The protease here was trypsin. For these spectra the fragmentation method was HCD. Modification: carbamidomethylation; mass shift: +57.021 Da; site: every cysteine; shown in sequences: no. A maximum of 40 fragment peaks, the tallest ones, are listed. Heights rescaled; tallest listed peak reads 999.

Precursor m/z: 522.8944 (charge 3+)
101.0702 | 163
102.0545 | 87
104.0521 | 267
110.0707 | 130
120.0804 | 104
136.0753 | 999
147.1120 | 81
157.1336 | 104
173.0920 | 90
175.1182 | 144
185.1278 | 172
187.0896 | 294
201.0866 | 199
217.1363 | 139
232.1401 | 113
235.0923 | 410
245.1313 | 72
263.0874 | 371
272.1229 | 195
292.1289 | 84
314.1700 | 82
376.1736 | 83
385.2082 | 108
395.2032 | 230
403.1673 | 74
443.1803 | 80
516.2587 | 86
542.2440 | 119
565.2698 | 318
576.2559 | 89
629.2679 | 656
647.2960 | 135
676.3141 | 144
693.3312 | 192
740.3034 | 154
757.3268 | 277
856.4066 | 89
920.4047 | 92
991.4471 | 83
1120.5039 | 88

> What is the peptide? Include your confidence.
MMIAEAYQSM[Oxidation]YGR
Probability correct: 99%

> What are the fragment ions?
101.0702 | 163 Imm-Q
102.0545 | 87 Imm-E
104.0521 | 267 Imm-M
110.0707 | 130 unknown
120.0804 | 104 unknown
136.0753 | 999 Imm-Y
147.1120 | 81 unknown
157.1336 | 104 internal-IA-28
173.0920 | 90 internal-AE-28
175.1182 | 144 y1
185.1278 | 172 internal-IA
187.0896 | 294 unknown
201.0866 | 199 internal-AE
217.1363 | 139 internal-MI-28
232.1401 | 113 y2
235.0923 | 410 a2
245.1313 | 72 internal-MI
263.0874 | 371 b2
272.1229 | 195 internal-AEA
292.1289 | 84 internal-YQ
314.1700 | 82 internal-IAE
376.1736 | 83 b3
385.2082 | 108 internal-IAEA
395.2032 | 230 y3
403.1673 | 74 unknown
443.1803 | 80 unknown
516.2587 | 86 unknown
542.2440 | 119 y4
565.2698 | 318 y5-64
576.2559 | 89 b5
629.2679 | 656 y5
647.2960 | 135 b6
676.3141 | 144 unknown
693.3312 | 192 y6-64
740.3034 | 154 y6-17
757.3268 | 277 y6
856.4066 | 89 unknown
920.4047 | 92 y7
991.4471 | 83 y8
1120.5039 | 88 unknown

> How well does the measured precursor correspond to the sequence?
Compared with the calculated m/z (522.8965), the error amounts to -4.0 ppm.

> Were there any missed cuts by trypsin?
There are none.

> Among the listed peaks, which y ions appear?
y1, y2, y3, y4, y5, y6, y7 and y8.

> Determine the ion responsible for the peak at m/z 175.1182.
That peak, m/z 175.1182, is y1: the last residue (R), charge 1+.